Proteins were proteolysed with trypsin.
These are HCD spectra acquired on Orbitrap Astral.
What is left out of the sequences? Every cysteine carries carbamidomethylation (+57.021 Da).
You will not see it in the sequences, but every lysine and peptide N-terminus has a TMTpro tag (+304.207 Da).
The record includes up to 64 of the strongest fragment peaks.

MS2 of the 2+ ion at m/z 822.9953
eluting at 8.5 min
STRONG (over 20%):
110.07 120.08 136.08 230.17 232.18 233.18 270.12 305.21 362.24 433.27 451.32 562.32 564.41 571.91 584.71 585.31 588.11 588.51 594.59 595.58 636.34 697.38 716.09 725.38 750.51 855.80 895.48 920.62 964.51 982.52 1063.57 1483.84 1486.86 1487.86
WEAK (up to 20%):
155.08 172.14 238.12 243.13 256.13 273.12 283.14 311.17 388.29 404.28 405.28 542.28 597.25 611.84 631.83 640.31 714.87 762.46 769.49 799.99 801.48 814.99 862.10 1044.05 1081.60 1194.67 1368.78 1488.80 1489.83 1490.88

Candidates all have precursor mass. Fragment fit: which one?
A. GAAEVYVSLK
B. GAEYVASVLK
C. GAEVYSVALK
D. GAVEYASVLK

Answer: B, GAEYVASVLK.

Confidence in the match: 99%
Peak labels:
136.08	imm(Y)
305.21	intact tag
362.24	b1
405.28	a2
433.27	b2
451.32	y1
562.32	b3
564.41	y2
697.38	a4
725.38	b4
750.51	y4
895.48	b6
920.62	y6
964.51	b7-H2O
982.52	b7
1063.57	b8-H2O
1081.60	b8
1194.67	b9